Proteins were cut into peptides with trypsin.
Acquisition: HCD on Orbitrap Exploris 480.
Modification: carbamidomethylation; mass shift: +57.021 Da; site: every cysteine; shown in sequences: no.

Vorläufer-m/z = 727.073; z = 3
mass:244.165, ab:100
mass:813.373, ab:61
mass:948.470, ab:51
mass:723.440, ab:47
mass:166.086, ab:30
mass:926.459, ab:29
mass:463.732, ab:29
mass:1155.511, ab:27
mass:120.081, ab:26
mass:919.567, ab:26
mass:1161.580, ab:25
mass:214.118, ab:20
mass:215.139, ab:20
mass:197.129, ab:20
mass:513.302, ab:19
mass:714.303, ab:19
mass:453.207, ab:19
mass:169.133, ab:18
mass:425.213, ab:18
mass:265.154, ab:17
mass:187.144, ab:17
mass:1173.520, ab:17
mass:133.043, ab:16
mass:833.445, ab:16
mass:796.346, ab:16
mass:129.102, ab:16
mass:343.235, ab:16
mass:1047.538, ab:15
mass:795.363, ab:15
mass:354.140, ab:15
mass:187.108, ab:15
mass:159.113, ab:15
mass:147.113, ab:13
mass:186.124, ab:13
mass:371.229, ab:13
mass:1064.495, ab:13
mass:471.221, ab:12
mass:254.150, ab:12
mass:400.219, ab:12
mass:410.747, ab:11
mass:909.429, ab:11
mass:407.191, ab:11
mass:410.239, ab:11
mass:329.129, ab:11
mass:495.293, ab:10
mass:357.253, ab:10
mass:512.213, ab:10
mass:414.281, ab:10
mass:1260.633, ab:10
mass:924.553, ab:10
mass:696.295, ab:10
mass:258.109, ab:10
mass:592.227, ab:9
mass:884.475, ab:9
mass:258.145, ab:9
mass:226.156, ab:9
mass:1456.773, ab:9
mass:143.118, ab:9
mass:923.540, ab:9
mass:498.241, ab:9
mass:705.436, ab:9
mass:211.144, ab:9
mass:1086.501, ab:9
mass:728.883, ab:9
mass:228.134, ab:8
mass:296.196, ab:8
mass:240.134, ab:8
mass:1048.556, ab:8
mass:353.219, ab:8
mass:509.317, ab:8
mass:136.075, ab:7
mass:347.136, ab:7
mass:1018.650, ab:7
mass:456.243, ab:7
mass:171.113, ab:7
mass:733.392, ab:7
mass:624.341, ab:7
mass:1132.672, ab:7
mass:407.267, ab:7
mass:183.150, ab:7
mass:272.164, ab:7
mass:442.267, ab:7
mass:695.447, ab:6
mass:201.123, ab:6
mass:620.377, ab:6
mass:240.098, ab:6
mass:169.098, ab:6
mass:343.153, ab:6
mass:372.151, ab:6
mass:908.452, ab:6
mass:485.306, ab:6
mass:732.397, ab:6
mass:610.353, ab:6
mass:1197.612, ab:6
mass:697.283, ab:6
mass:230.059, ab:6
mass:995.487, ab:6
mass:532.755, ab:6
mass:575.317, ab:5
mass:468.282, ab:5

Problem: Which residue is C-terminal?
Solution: K, lysine.

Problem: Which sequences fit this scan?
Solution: {"LTGVAAPLPVVNVDTDM(ox)IIPK": "99%"}

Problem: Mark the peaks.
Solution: y1 = 147.113 | y2 = 244.165 | y3 = 357.253 | y6 = 732.397 | y7 = 833.445 | y8 = 948.470 | y9 = 1047.538 | y10 = 1161.580 | y13 = 1456.773 | y13++ = 728.883 | b2 = 215.139 | b4 = 371.229 | b5 = 442.267 | b6 = 513.302 | b7 = 610.353 | b8 = 723.440 | b10 = 919.567 | b12 = 1132.672 | y1-H2O = 129.102 | y2-H2O = 226.156 | y8-CH4SO = 884.475 | b2-H2O = 197.129 | b3-H2O = 254.150 | b4-H2O = 353.219 | b6-H2O = 495.293 | b8-H2O = 705.436 | a2 = 187.144 | a4 = 343.235 | a6 = 485.306 | a8 = 695.447 | internal GVA = 228.134 | internal AAP = 240.134 | internal TGV = 258.145 | internal PVV = 296.196 | internal PLPV = 407.267 | internal PVVN = 410.239 | internal PLPVVN = 620.377

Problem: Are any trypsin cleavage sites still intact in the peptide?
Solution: Zero.

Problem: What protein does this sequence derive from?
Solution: 3-isopropylmalate dehydratase small subunit (leuD, Q1MA52, Rhizobium johnstonii), residues 7 to 27; number of other genes with the same peptide: 1.